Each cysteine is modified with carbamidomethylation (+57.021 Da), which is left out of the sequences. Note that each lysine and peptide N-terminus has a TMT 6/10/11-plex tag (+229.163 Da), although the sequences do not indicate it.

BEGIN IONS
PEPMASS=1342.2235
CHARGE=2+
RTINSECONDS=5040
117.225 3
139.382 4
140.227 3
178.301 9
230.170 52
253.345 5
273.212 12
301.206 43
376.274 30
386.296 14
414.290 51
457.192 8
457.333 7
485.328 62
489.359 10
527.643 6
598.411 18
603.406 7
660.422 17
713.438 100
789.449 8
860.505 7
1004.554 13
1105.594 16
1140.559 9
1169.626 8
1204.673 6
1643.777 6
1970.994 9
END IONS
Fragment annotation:
y1 +K 376.274
y2 +I 489.359
y3 +N 603.406
y4 +G 660.422
y6 +AE 860.505
y8 +GS 1004.554
y9 +T 1105.594
y10 +V 1204.673
y16 1970.994
b1 +A 301.206
b2 +I 414.290
b3 +A 485.328
b4 +I 598.411
b5 +D 713.438
b9 1169.626
a1 273.212
a2 386.296
a3 457.333
internal PTEE 457.192
intact tag 230.170
ID: AIAIDPTEEYFVTGSAEGNIK
Certainty: good
Molecular formula: C115[13C]8H193N25[15N]2O39; Calculated monoisotopic mass: 2682.4158 Da; Precursor error: +6.2 ppm; Share of listed intensity explained: 90%; Backbone bonds with an ion: 14 of 20; Protein: DmX-like protein 1 (Dmxl1, Q6PNC0); Protein's organism: Mus musculus; Precursor neutral mass: 2682.432 Da

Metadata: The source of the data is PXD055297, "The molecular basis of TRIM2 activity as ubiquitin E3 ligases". Species listed for the study: Homo sapiens and Mus musculus. Experimental condition: method: TMT isobaric labelling, high pH reversed-phase fractionation, nanoLC-MS/MS DDA; fraction: fraction 11. Cleavage enzyme: trypsin. Frag. method: HCD.